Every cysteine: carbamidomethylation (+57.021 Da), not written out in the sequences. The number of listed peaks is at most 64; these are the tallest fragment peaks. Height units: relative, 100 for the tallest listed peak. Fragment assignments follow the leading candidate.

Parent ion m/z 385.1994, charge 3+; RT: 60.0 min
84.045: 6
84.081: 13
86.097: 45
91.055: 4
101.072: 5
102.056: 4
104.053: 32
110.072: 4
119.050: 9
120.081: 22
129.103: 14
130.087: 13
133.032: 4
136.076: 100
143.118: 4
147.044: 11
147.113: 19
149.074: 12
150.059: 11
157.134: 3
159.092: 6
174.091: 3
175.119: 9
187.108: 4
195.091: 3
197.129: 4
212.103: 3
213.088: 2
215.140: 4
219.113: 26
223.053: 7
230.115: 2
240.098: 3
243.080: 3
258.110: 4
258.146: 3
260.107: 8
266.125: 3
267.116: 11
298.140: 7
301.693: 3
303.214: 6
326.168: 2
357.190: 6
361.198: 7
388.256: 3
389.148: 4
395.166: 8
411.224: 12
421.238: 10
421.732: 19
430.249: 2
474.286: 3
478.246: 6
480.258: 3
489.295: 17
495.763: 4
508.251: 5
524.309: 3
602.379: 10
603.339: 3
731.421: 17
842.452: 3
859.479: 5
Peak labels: y1 +K = 147.11, y2 +R = 303.21, y3 +W = 489.30, y4 +I = 602.38, y4 2+ = 301.69, y5 +E = 731.42, y6 +Q = 859.48, y7 2+ +M = 495.76, y1-H2O = 129.10, y1-NH3 = 130.09, y6-NH3 = 842.45, y6-H2O 2+ = 421.24, y6-NH3 2+ = 421.73, a2 = 267.12, int QE-CO = 230.12, int QE-H2O = 240.10, int QE = 258.11, int MQ = 260.11, int MQE = 389.15, imm(E-H2O) = 84.05, imm(K-NH3) = 84.08, imm(L/I) = 86.10, imm(Q) = 101.07, imm(E) = 102.06, imm(M) = 104.05, imm(Y) = 136.08, imm(W) = 159.09
Candidates:
  YMQEIWRK (secure)
Modified residues: none
Precursor error: +1.2 ppm
Bond coverage: 7 of 7
Organism: Caenorhabditis elegans
Residues the ladder does not order: none

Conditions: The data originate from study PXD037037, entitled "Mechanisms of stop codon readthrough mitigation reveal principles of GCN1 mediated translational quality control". Species listed for the study: Caenorhabditis elegans and Homo sapiens. enzyme=trypsin. Instrument: Q Exactive HF (fragmentation by HCD).